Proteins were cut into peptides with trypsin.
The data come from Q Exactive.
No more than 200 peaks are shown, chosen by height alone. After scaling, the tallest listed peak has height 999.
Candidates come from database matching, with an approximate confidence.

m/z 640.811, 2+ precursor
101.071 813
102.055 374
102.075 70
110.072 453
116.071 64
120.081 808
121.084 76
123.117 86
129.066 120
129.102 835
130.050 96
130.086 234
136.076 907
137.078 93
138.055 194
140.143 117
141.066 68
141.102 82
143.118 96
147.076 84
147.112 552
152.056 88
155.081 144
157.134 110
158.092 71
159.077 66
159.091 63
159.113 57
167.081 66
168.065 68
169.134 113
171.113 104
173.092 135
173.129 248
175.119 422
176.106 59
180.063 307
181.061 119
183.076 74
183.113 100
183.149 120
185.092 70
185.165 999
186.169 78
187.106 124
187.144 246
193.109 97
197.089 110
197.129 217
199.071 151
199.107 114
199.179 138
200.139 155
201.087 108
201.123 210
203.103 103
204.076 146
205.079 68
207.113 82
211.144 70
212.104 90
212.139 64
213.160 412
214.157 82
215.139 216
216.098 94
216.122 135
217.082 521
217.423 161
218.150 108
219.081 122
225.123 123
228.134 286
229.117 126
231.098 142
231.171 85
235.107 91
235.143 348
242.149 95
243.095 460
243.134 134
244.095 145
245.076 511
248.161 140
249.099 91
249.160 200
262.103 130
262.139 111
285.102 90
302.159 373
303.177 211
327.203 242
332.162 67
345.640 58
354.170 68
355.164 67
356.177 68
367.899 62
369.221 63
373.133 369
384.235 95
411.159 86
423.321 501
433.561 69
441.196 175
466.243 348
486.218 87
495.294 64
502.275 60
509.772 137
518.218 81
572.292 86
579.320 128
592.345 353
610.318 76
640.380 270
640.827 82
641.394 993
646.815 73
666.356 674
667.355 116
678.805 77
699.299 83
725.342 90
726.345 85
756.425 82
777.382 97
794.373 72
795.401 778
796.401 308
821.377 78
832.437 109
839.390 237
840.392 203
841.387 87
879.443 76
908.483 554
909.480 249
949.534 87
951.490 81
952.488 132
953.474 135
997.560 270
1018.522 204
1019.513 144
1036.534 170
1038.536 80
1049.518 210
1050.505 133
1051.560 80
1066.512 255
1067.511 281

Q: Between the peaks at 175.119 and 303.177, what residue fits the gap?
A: A residue mass of 128.059, that of glutamine (Q), matches the observed gap of 128.058.

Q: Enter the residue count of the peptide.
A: 10 residues long.

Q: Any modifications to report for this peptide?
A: No modifications to list.

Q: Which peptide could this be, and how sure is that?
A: {"DEQLESLYQR": 0.99}

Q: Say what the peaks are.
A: imm(Q) = 101.071 | imm(E) = 102.055 | imm(Q) iso1 = 102.075 | imm(Y) = 136.076 | imm(Y) iso1 = 137.078 | y1-NH3 = 158.092 | y1 = 175.119 | a2 = 217.082 | b2 = 245.076 | y2 = 303.177 | b3 = 373.133 | y3 = 466.243 | b4 = 486.218 | y8-H2O++ = 509.772 | y4 = 579.320 | y5 = 666.356 | y5 iso1 = 667.355 | y6-H2O = 777.382 | y6 = 795.401 | y6 iso1 = 796.401 | y7 = 908.483 | y7 iso1 = 909.480 | y8-H2O = 1018.522 | y8-NH3 = 1019.513 | y8 = 1036.534
Further peaks fit a co-eluting peptide: VLNLNDNTFTK (2+), giving y1 = 147.112 | b2 = 213.160 | y2 = 248.161 | b3 = 327.203 | y5 = 610.318 | y6 = 725.342 | y7 = 839.390 | y9 = 1066.512